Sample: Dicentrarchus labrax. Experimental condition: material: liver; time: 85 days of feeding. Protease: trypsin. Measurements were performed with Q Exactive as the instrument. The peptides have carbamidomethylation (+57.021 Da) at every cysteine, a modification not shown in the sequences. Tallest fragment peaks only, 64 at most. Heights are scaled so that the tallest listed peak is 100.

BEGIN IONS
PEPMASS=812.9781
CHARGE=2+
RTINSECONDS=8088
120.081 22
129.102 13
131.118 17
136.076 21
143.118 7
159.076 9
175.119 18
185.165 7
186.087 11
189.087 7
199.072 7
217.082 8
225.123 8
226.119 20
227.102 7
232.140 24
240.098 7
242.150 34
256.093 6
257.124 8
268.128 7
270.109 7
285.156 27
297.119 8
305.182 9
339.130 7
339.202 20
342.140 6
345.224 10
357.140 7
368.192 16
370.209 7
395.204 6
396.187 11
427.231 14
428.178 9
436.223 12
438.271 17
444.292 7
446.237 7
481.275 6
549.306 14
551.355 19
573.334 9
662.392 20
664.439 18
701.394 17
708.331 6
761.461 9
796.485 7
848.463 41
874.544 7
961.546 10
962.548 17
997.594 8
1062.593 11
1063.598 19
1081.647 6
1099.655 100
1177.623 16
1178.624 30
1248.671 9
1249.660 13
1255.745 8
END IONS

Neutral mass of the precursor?
Neutral mass = 2 × (m/z − 1.00728) = 1623.942 Da.

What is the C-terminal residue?
Lysine (K).

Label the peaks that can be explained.
1099.655 = y10, 242.150 = b2, 285.156 = internal QGV, 339.202 = internal PQL, 662.392 = y6, 551.355 = internal PQLVL, 664.439 = internal PQLVLL, 438.271 = internal VPQL, 427.231 = b4, 549.306 = y5, 129.102 = y1-H2O, 436.223 = y4, 305.182 = y3, 761.461 = y7, 225.123 = b2-NH3, 1255.745 = y12, 874.544 = y8, 370.209 = b3, 1081.647 = y10-H2O

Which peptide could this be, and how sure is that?
IQQGVPQLVLLMTGK, probability 99%